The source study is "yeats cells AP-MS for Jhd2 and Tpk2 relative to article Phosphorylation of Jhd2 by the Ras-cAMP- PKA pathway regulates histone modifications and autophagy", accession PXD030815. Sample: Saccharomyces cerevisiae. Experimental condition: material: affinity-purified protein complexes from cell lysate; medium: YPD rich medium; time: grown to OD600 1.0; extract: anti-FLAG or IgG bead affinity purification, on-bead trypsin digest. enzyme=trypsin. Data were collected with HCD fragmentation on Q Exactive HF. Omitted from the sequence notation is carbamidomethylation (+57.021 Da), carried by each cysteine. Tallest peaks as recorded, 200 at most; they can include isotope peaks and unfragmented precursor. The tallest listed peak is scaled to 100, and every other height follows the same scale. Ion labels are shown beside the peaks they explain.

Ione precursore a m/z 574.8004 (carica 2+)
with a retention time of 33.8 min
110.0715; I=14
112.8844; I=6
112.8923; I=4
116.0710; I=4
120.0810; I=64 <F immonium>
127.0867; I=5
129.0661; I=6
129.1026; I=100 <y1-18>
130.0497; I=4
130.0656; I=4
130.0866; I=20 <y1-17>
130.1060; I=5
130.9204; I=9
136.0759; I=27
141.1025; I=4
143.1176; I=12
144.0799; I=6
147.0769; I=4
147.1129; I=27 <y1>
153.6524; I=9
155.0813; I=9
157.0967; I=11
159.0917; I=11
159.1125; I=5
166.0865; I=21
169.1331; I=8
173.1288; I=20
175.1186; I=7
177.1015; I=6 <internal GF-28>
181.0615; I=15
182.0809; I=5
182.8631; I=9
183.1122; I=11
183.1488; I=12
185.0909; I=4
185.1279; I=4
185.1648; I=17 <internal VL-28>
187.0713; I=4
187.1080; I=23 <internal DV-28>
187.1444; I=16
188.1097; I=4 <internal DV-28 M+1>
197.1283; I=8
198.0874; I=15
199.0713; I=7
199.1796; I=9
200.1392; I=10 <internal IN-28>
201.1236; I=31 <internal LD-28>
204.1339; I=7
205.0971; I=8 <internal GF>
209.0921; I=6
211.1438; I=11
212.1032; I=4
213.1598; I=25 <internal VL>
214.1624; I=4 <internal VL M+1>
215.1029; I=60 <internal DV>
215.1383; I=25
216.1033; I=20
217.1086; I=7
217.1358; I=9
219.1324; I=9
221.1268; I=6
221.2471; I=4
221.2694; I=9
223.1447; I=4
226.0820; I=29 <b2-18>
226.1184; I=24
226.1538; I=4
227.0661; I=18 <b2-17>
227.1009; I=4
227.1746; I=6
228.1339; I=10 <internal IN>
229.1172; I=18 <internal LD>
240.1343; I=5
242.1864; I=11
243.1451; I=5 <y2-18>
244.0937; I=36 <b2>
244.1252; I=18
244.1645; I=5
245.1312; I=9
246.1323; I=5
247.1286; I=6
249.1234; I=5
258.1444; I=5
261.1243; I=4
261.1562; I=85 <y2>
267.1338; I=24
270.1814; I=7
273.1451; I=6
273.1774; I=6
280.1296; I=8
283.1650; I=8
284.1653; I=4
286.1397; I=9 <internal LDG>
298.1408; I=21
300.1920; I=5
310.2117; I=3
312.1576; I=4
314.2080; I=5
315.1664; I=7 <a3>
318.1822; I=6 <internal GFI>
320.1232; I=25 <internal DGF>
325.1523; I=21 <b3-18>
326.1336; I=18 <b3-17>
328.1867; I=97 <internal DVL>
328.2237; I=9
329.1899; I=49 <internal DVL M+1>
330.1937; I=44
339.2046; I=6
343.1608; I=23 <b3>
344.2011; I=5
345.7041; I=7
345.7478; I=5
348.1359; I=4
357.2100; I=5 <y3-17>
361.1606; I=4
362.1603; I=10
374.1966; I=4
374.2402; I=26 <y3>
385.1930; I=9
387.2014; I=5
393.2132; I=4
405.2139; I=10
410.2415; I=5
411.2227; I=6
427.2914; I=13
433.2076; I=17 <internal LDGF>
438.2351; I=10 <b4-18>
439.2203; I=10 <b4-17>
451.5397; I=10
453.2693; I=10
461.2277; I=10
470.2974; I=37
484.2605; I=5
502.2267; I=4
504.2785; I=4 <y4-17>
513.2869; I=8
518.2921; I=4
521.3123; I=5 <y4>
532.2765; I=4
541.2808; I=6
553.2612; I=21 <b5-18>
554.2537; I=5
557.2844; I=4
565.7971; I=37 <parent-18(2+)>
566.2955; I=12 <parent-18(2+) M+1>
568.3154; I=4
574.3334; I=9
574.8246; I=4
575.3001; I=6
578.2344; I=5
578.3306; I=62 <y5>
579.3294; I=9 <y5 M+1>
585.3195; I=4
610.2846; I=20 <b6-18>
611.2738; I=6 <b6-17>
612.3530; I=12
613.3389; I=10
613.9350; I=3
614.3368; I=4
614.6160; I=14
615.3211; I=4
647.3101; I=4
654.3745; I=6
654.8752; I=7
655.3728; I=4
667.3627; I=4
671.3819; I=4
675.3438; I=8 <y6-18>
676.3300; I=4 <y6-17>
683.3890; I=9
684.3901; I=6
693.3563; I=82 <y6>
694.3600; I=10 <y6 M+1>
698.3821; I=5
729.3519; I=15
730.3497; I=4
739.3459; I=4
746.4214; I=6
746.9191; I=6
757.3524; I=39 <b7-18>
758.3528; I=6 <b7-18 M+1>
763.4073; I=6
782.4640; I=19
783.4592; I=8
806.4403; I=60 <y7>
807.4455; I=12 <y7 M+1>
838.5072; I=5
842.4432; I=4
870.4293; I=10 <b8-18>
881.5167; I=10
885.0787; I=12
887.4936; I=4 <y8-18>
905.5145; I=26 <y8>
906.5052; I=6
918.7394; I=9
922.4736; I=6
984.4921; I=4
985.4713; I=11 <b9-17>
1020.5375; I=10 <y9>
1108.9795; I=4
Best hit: QDVLDGFINK 99%
Elemental formula: C51H81N13O17 | Calculated monoisotopic mass: 1147.5873 Da | Precursor mass error: -0.9 ppm | Intensity explained: 54% | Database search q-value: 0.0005 | Stretches of unproven order: none